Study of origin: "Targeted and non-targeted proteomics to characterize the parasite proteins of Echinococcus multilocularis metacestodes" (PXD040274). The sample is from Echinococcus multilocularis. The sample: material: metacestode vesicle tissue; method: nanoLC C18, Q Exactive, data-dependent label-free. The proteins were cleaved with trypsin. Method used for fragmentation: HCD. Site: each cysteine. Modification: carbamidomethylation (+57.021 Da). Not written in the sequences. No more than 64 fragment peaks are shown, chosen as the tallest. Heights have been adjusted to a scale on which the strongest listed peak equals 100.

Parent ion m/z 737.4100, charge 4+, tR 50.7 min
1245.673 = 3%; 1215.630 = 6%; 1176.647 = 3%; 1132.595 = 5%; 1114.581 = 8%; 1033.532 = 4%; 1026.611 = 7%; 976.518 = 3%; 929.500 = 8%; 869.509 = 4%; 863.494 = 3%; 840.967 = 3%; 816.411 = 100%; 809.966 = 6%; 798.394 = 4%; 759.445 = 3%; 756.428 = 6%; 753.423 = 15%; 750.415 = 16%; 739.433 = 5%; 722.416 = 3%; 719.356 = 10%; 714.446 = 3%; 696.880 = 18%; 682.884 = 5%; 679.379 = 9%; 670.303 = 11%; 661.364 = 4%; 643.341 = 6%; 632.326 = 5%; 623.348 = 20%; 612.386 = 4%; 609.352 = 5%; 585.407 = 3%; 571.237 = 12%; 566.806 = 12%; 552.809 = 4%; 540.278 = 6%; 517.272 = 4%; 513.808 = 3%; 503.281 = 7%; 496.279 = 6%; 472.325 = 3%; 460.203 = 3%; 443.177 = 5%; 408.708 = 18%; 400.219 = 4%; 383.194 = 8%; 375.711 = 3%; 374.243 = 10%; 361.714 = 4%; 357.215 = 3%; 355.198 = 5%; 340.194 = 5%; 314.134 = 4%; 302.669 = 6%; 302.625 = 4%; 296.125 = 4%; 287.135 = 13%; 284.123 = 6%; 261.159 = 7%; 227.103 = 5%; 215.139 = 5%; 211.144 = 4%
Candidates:
1. APGGKEPLPEGVLFLLLTGQIPSEEQVK (0.99)
Modifications: none; Chemical formula: C135H220N32O41; Calculated mass: 2945.6114 Da; Mass error: -0.2 ppm; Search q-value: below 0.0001; Protein match: Citrate synthase (EmuJ_001028500, A0A068YK77); Position in protein: 109-136; Protein's organism: Echinococcus multilocularis; Precursor neutral mass: 2945.611 Da
Fragment ions: y3 +QVK at 374.243 | y4 +E at 503.281 | y5 +E at 632.326 | y6 +S at 719.356 | y7 +P at 816.411 | y7^2 at 408.708 | y8 +I at 929.500 | y10 +GQ at 1114.581 | y11 +T at 1215.630 | b6 at 540.278 | b8 +PL at 750.415 | b8^2 at 375.711 | b10 +PE at 976.518 | b11 +G at 1033.532 | b11^2 at 517.272 | b12 +V at 1132.595 | b12^2 at 566.806 | b13 +L at 1245.673 | b13^2 at 623.348 | b14^2 +F at 696.880 | b15^2 +L at 753.423 | b16^2 +L at 809.966 | y3-NH3 at 357.215 | y7-H2O at 798.394 | a8 at 722.416 | internal-PL at 211.144 | internal-LT at 215.139 | internal-EP at 227.103 | internal-LF at 261.159 | internal-PEG at 284.123 | internal-TGQ at 287.135 | internal-PSE-H2O at 296.125 | internal-PSE at 314.134 | internal-KEP at 355.198 | internal-PEGV at 383.194 | internal-LTGQ at 400.219 | internal-PSEE at 443.177 | internal-PEGVL at 496.279 | internal-PSEEQ at 571.237 | internal-PSEEQV at 670.303